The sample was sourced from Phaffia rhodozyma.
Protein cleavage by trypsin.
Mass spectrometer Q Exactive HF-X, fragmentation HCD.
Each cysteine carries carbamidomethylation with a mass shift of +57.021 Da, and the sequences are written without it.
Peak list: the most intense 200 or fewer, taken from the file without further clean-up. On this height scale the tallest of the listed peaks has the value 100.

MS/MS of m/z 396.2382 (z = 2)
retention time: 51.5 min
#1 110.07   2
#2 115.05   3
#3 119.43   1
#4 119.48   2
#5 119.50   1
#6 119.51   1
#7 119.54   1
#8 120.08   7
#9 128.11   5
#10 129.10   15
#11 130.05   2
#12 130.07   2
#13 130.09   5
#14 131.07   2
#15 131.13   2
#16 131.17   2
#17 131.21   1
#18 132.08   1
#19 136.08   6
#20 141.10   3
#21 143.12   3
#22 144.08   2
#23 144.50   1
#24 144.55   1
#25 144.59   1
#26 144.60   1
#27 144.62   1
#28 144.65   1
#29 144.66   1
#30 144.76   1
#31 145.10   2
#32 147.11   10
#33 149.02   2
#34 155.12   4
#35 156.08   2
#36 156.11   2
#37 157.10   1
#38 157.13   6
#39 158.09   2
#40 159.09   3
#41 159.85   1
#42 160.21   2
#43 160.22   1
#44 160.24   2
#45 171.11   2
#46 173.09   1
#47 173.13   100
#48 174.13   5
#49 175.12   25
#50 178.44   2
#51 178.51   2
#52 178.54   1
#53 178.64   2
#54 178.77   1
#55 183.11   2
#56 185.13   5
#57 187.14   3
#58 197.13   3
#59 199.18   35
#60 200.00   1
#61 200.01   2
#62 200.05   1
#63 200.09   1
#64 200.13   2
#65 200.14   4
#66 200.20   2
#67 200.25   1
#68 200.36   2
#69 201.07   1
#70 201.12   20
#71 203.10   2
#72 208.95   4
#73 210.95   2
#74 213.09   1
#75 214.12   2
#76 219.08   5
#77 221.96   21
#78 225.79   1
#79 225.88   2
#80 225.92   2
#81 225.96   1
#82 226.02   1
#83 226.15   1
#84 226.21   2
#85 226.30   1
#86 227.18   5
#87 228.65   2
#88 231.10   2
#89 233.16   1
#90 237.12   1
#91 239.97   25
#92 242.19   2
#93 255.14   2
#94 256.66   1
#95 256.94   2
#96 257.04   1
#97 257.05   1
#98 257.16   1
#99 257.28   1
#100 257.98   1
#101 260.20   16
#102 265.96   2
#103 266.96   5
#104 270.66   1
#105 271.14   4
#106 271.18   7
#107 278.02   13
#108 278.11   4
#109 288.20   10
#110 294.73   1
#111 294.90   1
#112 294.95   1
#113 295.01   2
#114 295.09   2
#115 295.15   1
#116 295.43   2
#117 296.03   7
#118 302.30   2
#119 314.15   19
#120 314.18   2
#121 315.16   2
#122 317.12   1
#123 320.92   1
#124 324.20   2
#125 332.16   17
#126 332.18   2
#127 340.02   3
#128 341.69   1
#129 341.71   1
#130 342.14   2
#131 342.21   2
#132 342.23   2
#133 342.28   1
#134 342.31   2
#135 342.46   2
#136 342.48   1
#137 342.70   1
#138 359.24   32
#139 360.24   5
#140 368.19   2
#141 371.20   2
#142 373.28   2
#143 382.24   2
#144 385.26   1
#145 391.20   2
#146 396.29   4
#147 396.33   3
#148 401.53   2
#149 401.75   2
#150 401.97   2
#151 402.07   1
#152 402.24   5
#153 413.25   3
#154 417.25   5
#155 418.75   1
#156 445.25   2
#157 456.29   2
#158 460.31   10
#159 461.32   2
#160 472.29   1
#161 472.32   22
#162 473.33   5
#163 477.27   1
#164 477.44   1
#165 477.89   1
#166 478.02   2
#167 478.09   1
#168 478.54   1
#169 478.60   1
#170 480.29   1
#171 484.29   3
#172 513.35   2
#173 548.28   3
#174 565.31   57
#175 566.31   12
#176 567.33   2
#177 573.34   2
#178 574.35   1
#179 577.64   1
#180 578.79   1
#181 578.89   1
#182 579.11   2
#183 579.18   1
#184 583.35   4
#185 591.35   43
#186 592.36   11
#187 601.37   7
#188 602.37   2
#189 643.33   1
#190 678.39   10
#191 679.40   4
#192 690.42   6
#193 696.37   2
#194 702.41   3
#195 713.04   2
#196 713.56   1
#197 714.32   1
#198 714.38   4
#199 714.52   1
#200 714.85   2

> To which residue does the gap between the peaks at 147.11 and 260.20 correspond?
The distance between the peaks is 113.09, which fits the residue mass of leucine or isoleucine (L/I), 113.08.

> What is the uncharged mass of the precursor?
790.462 Da, the result of (m/z minus 1.00728) times 2.

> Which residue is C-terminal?
Lysine, K.

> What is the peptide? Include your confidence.
1) TVMSIIK, firm

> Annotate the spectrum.
y_1-18 (129.10) | y_1-17 (130.09) | y_1 (147.11) | a_2 (173.13) | a_2 iso1 (174.13) | b_2-18 (183.11) | b_2 (201.12) | y_2-18 (242.19) | y_2 (260.20) | b_3-18 (314.15) | b_3-18 iso1 (315.16) | b_3 (332.16) | y_3 (373.28) | int MSII (445.25) | y_4 (460.31) | y_4 iso1 (461.32) | y_5-18 (573.34) | y_5 (591.35) | y_5 iso1 (592.36) | y_6 (690.42)

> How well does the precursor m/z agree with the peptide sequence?
The theoretical value, m/z 396.2384, yields a relative error of -0.5 ppm.